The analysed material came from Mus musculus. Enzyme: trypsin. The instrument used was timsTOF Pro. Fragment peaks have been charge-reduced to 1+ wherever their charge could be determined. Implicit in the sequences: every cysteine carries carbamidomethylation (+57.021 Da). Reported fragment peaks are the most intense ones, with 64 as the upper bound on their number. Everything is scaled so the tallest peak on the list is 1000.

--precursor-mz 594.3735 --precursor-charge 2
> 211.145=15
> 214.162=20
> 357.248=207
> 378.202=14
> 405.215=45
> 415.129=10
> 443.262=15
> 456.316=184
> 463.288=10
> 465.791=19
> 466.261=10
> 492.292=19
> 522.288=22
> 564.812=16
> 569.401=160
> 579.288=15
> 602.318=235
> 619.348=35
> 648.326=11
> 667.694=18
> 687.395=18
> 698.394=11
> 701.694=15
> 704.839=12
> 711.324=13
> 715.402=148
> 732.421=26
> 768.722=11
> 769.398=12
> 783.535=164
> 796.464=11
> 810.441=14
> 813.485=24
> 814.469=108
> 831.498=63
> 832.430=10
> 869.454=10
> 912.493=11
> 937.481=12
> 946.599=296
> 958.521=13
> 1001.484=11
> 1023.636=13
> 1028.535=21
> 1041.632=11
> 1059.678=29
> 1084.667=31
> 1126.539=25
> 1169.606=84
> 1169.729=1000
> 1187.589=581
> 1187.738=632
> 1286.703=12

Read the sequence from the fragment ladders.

The neutral mass of the precursor (m/z 594.3735, 2+) is 1186.732 Da.

Start at 19.018 (water plus a proton) and follow the y series from the C-terminus:
y(n) 357.248: +338.230 = a gap (residues unknown)
y(n) 456.316: +99.068 = V
y(n) 569.401: +113.085 = L/I
y(n) 783.535: +214.134 = possibly L/I + T (order not shown)
y(n) 946.599: +163.064 = Y
y(n) 1059.678: +113.079 = L/I
From the final y ion to the full peptide (MH+): 128.06 = Q

b series (read from the N-terminus; start 1.007, a proton):
b(n) 405.215: +404.208 = a gap (residues unknown)
b(n) 619.348: +214.133 = possibly L/I + T (order not shown)
b(n) 732.421: +113.073 = L/I
b(n) 831.498: +99.077 = V
b(n) 1041.632: +210.134 = possibly L/I + P (order not shown)
From the final b ion to the full peptide (MH+, water subtracted): 128.10 = K

Partial sequence: QLY(214.133 Da)LV(210.134 Da)K. I and L are not distinguished.

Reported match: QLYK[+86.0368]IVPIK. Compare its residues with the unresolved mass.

Gap 214.133 -> K[+86.0368] (214.132)
Gap 210.134 -> PI (210.137)
Total: 1186.733 Da calculated, 1186.732 Da from the precursor.

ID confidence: 90%
Matched peaks: 357.248 is y3; 405.215 is b3; 456.316 is y4; 569.401 is y5; 602.318 is b4-NH3; 619.348 is b4; 715.402 is b5-NH3; 732.421 is b5; 783.535 is y6; 813.485 is b6-H2O; 814.469 is b6-NH3; 831.498 is b6; 946.599 is y7; 1023.636 is b8-H2O; 1041.632 is b8; 1059.678 is y8; 1187.738 is parent